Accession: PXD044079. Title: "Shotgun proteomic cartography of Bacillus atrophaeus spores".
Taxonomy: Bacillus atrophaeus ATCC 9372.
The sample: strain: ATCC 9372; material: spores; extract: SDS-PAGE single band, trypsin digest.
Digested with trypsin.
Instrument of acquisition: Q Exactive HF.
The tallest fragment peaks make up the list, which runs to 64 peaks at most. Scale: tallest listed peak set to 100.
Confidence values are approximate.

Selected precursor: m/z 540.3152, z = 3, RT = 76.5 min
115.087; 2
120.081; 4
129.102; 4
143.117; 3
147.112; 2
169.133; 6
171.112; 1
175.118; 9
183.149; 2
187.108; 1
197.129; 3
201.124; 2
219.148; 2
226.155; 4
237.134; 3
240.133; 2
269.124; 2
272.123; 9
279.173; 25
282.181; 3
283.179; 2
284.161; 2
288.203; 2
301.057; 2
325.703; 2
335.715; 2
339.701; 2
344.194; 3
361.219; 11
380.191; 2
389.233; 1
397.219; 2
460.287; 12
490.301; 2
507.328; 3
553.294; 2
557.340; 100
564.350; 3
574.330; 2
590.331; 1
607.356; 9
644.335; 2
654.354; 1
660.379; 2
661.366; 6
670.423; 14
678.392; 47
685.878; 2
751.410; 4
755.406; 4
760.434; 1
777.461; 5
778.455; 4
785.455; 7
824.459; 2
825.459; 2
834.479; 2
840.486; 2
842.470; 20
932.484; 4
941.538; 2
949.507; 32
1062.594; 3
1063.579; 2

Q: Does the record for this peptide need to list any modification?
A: No modifications to list.

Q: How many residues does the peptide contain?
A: Number of residues: 16.

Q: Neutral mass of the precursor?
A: The expression (m/z − 1.00728) × 3 evaluates to 1617.924 Da.

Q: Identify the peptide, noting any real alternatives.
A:
- NGPKPIAVGDLPVSVR | 99%

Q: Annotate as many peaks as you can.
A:
y5	557.340
b7	678.392
b10	949.507
y5^2	279.173
y8	842.470
y6	670.423
y4	460.287
y3	361.219
internal VGD	272.123
y1	175.118
b6	607.356
y7	785.455
internal PV-CO	169.133
b7-NH3	661.366
b8	777.461
internal PK	226.155
b10-NH3	932.484
b11	1062.594
internal PV	197.129
y3-NH3	344.194
internal PKPIA	507.328
internal AV-CO	143.117
internal PIA	282.181
y9	941.538
b3	269.124
b7-H2O	660.379
internal PIAVGD	553.294
b4-NH3	380.191
internal PVS	284.161
b4	397.219
y8-H2O	824.459
b9	834.479
y6^2	335.715
b7^2	339.701
b8^2	389.233
internal AV	171.112
b8-NH3	760.434
internal VS	187.108
b6-NH3	590.331